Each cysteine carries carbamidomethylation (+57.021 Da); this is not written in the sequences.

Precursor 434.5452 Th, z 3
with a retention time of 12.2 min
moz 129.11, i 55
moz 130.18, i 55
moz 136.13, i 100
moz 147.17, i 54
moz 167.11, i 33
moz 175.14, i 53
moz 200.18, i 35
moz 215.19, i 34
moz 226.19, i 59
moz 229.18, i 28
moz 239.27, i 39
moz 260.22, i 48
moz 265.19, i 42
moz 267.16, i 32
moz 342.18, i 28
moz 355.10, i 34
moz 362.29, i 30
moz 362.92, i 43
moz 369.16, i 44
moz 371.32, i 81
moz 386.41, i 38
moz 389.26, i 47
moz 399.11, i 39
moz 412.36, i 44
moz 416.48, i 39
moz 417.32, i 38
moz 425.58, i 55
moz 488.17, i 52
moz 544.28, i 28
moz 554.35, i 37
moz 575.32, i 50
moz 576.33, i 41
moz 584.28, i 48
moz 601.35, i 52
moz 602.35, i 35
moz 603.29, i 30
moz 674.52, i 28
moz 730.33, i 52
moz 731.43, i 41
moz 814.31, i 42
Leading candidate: KPENDDDVEIK
Reliability: near certain
Close rivals: none
Formula: C54H88N14O23 | Monoisotopic mass: 1300.6147 Da | Error: -0.7 ppm | Protein: Zinc transporter ZIP6 (SLC39A6, Q13433) | Residues: 457-467 | Neutral mass: 1300.614 Da | Order not shown by the fragments: K1-P2, E3-D5
Fragment ions: 147.17 is y1, 260.22 is y2, 389.26 is y3, 226.19 is b2, 584.28 is b5, 814.31 is b7, 129.11 is y1-H2O

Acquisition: Species listed for the study: Homo sapiens and Human coronavirus OC43. Conditions of this sample: strain: HEK293; material: cells. The proteins underwent trypsin digestion. Instrument and fragmentation method: Orbitrap Fusion Lumos, HCD. The fragment scans are low resolution (about ±0.5 m/z).